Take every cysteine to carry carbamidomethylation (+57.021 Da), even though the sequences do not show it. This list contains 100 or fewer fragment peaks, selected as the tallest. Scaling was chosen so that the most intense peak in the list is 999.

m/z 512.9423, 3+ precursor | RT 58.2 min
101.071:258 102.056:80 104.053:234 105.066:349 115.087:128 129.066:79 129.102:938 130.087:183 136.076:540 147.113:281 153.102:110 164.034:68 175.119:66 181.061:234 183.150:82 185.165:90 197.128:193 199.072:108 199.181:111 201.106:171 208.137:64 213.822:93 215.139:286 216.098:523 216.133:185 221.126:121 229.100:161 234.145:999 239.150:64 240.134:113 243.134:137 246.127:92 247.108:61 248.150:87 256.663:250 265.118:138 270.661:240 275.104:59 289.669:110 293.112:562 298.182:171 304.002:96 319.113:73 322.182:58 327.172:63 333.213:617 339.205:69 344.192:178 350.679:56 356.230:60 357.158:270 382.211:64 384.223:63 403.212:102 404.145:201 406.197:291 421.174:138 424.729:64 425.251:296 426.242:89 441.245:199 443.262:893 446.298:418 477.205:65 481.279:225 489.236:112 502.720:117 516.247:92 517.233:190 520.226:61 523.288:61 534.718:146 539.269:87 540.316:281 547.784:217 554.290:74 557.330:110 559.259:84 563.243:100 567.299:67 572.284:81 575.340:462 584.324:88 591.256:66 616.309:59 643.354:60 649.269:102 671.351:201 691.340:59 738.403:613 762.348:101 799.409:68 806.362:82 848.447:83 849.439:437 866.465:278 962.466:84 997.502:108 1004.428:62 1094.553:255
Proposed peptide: SQKVPMQYEIVSK
Posterior probability: 99%
Close rivals: none in contention
Backbone bonds with an ion: 11 of 12; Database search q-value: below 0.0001; Protein: YceI-like domain protein (HCBAA847_2166, A0AAI8MQV1); Protein's organism: Helicobacter cinaedi; Residues the ladder does not order: S1-Q2
Fragment ions: 101.071: Q immonium; 102.056: E immonium; 104.053: M immonium; 129.102: y1-H2O; 130.087: y1-NH3; 136.076: Y immonium; 147.113: y1; 197.128: internal VP; 199.072: b2-NH3; 201.106: internal PM-CO; 215.139: y4-NH3++; 216.098: b2; 216.133: y2-H2O; 229.100: internal PM; 234.145: y2; 243.134: internal EI; 265.118: internal YE-CO; 270.661: b5++; 275.104: internal YE-H2O; 293.112: internal YE; 333.213: y3; 344.192: b3; 356.230: internal QKV; 357.158: internal PMQ; 406.197: internal YEI; 421.174: internal QYE; 424.729: y7-H2O++; 425.251: b4-H2O; 441.245: y11+++; 443.262: b4; 446.298: y4; 520.226: internal PMQY; 523.288: b5-NH3; 539.269: y9-NH3++; 540.316: b5; 547.784: y9++; 557.330: y5-H2O; 575.340: y5; 649.269: internal PMQYE; 671.351: b6; 738.403: y6; 762.348: internal PMQYEI; 799.409: b7; 848.447: y7-H2O; 849.439: y7-NH3; 866.465: y7; 997.502: y8; 1094.553: y9

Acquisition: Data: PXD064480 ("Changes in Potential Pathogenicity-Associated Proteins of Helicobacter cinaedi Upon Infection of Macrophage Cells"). The material is from Helicobacter cinaedi CCUG 18818 = ATCC BAA-847. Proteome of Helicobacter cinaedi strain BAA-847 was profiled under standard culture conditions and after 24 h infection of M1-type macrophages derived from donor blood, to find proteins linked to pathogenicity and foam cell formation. Conditions of this sample: strain: ATCC BAA-847. The sample was digested using trypsin. The measurements were made on Q Exactive HF.